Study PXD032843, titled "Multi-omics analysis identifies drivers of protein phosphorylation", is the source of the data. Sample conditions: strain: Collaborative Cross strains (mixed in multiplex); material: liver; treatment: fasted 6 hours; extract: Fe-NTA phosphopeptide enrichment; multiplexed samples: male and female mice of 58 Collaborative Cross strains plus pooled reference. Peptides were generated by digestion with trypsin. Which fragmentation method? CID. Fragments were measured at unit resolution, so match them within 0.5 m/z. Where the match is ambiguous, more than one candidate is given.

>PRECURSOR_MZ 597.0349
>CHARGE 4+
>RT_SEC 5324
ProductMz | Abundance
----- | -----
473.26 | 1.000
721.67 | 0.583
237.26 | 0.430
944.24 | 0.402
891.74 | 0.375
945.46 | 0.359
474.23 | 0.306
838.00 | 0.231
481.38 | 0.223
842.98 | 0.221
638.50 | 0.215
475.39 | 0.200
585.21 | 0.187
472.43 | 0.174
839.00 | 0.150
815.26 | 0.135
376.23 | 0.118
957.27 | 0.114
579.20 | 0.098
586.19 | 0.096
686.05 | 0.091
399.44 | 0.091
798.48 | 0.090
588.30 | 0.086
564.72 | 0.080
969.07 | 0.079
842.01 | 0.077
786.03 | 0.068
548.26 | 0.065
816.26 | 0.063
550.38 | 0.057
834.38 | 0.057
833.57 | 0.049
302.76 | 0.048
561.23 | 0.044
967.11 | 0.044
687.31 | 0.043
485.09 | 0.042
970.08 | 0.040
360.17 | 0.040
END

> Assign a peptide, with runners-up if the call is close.
[+229.1629]-EIITEEPS[+79.9663]EEEADMPK[+229.1629]
Probability correct: 95%
Not ruled out: [+229.1629]-EIIT[+79.9663]EEPSEEEADMPK[+229.1629] [5%]
These differ only in where the modification sits.

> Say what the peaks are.
y2++ 237.26; y3++ 302.76; y4++ 360.17; y1 376.23; y2 473.26; y2 isotope 474.23; b3 585.21; b3 isotope 586.19; b4 686.05; y10++ 721.67; y11++ 786.03; b11++ 798.48; b5 815.26; b5 isotope 816.26; b12++ 833.57; b13++ 891.74; b6 944.24; y14++ or b14++ 957.27